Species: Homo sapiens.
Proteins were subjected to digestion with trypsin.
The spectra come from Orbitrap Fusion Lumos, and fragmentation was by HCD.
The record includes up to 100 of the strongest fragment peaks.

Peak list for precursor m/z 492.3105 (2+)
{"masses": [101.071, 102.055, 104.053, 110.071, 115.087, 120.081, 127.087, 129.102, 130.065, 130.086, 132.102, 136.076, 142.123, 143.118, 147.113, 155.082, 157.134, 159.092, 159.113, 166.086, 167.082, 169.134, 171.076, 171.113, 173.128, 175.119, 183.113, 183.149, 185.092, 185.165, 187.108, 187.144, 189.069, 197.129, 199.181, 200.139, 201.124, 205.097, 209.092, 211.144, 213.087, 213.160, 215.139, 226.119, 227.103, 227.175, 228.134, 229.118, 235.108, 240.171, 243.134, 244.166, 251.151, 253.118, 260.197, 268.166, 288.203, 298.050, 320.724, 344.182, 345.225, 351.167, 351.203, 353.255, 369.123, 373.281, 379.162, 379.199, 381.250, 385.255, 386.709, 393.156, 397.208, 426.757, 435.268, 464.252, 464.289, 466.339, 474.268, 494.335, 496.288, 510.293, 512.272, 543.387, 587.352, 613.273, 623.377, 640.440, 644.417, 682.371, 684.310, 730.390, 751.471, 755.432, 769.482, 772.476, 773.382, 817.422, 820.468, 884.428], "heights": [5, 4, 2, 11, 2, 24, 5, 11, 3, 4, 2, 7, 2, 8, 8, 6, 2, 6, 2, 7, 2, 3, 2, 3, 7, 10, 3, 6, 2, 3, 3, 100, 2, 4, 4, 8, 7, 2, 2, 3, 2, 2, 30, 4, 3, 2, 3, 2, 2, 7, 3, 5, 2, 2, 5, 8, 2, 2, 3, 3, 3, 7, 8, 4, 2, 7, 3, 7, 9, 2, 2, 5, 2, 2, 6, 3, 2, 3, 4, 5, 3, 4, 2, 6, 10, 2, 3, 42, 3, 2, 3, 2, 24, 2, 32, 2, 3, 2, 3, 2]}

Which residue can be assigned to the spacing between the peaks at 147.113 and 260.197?
Measured gap 113.084 versus residue mass 113.084: a match to leucine or isoleucine (L/I).

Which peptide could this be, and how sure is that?
1) TIEPGLLLK, 0.99

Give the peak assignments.
102.055 [imm. E], 127.087 [int. PG-CO], 129.102 [y1-H2O], 130.086 [y1-NH3], 143.118 [int. GL-CO], 147.113 [y1], 155.082 [int. PG], 171.113 [int. GL], 187.144 [a2], 197.129 [b2-H2O], 199.181 [int. LL-CO], 209.092 [int. EP-H2O], 215.139 [b2], 227.103 [int. EP], 227.175 [int. LL], 243.134 [int. IE], 260.197 [y2], 268.166 [int. PGL], 320.724 [y6++], 344.182 [b3], 373.281 [y3], 381.250 [int. PGLL], 397.208 [int. IEPG], 494.335 [int. PGLLL], 543.387 [y5], 640.440 [y6], 751.471 [y7-H2O], 769.482 [y7]

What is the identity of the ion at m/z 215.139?
m/z 215.139: b2, the first 2 residues (TI), charge 1+.

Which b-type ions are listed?
b2 and b3.